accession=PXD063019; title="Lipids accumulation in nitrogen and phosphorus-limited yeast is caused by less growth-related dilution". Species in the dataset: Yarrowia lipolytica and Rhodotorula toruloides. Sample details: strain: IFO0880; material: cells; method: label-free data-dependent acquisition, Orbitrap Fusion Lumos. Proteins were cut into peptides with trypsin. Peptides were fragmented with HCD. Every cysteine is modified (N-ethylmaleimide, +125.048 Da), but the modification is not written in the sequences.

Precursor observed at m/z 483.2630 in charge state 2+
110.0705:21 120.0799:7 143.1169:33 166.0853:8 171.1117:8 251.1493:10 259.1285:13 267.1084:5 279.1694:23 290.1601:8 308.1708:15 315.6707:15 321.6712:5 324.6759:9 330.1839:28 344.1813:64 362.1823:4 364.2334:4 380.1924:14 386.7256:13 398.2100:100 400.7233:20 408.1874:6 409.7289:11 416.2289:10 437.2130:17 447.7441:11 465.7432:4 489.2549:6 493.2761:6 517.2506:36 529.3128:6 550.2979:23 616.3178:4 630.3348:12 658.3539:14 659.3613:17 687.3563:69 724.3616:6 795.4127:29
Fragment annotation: [(166.0853, "y1+ +F"), (279.1694, "y2+ +I"), (416.2289, "y3+ +H"), (529.3128, "y4+ +I"), (658.3539, "y5+ +E"), (795.4127, "y6+ +H"), (398.2100, "y6++"), (447.7441, "y7++ +V"), (171.1117, "b2+ +AV"), (308.1708, "b3+ +H"), (437.2130, "b4+ +E"), (550.2979, "b5+ +I"), (687.3563, "b6+ +H"), (344.1813, "b6++"), (400.7233, "b7++ +I"), (290.1601, "b3-H2O+"), (143.1169, "a2+"), (659.3613, "a6+"), (251.1493, "int(IH)"), (267.1084, "int(HE)"), (362.1823, "int(HEI-H2O)"), (364.2334, "int(IHI)"), (380.1924, "int(HEI)"), (493.2761, "int(EIHI)"), (517.2506, "int(HEIH)"), (110.0705, "imm(H)"), (120.0799, "imm(F)")]
Interpretation: AVHEIHIF, 99%
PTMs: none | Error: -1.7 ppm | Share of listed intensity explained: 81% | Bonds covered: 7 of 7 | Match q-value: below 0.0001 | Specificity: one end was not made by the enzyme | Order taken from the database: none